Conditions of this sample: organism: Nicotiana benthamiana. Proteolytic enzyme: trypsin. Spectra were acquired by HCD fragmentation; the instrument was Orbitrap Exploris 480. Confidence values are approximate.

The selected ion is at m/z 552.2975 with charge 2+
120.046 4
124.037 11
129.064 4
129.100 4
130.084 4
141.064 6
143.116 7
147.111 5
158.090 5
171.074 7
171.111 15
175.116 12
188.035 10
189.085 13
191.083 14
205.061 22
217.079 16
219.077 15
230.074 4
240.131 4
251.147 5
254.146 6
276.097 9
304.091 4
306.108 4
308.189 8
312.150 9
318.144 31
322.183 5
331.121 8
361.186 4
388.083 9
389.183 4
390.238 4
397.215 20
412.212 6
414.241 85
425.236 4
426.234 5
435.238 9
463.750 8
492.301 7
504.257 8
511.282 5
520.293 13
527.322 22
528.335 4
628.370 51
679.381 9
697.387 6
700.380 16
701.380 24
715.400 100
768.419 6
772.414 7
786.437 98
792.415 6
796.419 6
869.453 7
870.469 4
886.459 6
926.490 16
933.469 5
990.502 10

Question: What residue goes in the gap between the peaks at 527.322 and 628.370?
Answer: Taking the difference yields 101.048, in agreement with threonine (T), residue mass 101.048.

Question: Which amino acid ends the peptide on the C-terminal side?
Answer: The residue is arginine (R).

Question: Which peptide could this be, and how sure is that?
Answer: LGM[Oxidation]ASTIPAAR [0.99]

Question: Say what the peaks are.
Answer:
  175.116 y1
  414.241 y4
  527.322 y5
  628.370 y6
  715.400 y7
  786.437 y8
  933.469 y9
  171.111 b2
  318.144 b3
  389.183 b4
  158.090 y1-NH3
  397.215 y4-NH3
  697.387 y7-H2O
  768.419 y8-H2O
  926.490 y10-CH4SO
  254.146 b3-CH4SO
  412.212 b5-CH4SO
  143.116 a2
  361.186 a4
  520.293 prec-CH4SO^2+
  171.074 internal-ST-H2O
  189.085 internal-ST
  191.083 internal-M[Oxidation]A-CO
  205.061 internal-GM[Oxidation]
  219.077 internal-M[Oxidation]A
  240.131 internal-PAA
  276.097 internal-GM[Oxidation]A
  306.108 internal-M[Oxidation]AS

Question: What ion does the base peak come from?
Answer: What appears at m/z 715.400 is y7, namely the last 7 residues (STIPAAR), charge 1+.

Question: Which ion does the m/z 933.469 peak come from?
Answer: The m/z 933.469 peak is y9, meaning the last 9 residues (MASTIPAAR), charge 1+.

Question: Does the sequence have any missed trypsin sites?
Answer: None were missed.

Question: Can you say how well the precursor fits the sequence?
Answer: That is an error of 0.0 ppm, since the calculated m/z is 552.2975.